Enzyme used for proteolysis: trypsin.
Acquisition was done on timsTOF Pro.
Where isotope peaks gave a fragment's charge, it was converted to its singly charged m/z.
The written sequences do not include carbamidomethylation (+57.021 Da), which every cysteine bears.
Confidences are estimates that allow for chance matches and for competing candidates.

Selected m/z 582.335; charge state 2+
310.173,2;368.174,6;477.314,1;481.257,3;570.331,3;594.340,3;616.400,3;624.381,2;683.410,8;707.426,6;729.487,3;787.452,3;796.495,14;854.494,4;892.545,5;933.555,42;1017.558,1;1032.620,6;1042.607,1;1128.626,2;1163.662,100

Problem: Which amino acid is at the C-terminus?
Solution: Lysine, symbol K.

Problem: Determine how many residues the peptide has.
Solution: Number of residues: 9.

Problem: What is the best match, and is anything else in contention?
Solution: MVHILLFYK (near certain)

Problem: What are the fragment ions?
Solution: y2 +YK (310.173), y4 +LF (570.331), y5 +L (683.410), y6 +I (796.495), y7 +H (933.555), y8 +V (1032.620), b3 +MVH (368.174), b4 +I (481.257), b5 +L (594.340), b6 +L (707.426), b7 +F (854.494), b8 +Y (1017.558), precursor (1163.662), int. HILL (477.314)

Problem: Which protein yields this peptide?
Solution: 26S proteasome non-ATPase regulatory subunit 10 (Psmd10, Q9Z2X2), residues 154 to 162.

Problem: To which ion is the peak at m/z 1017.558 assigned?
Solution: What appears at m/z 1017.558 is b8, namely the first 8 residues (MVHILLFY), charge 1+.

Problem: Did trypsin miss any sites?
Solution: None present.